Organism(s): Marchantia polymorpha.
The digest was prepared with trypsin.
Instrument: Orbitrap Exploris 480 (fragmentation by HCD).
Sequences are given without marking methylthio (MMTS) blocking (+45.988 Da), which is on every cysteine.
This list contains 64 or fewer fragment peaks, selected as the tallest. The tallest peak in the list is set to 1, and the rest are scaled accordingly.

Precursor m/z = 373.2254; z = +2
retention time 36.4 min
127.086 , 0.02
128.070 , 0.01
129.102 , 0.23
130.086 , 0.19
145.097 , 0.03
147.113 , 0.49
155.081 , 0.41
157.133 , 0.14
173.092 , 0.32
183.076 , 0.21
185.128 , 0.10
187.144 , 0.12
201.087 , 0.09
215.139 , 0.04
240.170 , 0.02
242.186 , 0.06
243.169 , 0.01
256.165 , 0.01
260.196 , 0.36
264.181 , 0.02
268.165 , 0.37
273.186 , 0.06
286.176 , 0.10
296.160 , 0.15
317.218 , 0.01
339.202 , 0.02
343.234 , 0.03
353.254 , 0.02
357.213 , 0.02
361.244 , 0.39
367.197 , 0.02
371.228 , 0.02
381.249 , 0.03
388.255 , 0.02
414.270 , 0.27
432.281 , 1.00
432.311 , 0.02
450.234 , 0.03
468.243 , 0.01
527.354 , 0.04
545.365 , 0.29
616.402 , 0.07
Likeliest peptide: EAIATLK
Est. probability: 70%
Other candidates: EAIATIK, probability 30%
Observed mass: 744.436 Da
Explained peaks for the leading candidate: 129.102 (y1-H2O), 130.086 (y1-NH3), 147.113 (y1), 157.133 (internal-AI-CO), 173.092 (a2), 183.076 (b2-H2O), 185.128 (internal-AI), 187.144 (internal-TL-CO), 201.087 (b2), 215.139 (internal-TL), 242.186 (y2-H2O), 243.169 (y2-NH3), 256.165 (internal-AIA), 260.196 (y2), 264.181 (y5-H2O^2), 273.186 (y5^2), 286.176 (a3), 296.160 (b3-H2O), 343.234 (y3-H2O), 357.213 (internal-AIAT), 361.244 (y3), 367.197 (b4-H2O), 414.270 (y4-H2O), 432.281 (y4), 468.243 (b5-H2O), 527.354 (y5-H2O), 545.365 (y5), 616.402 (y6)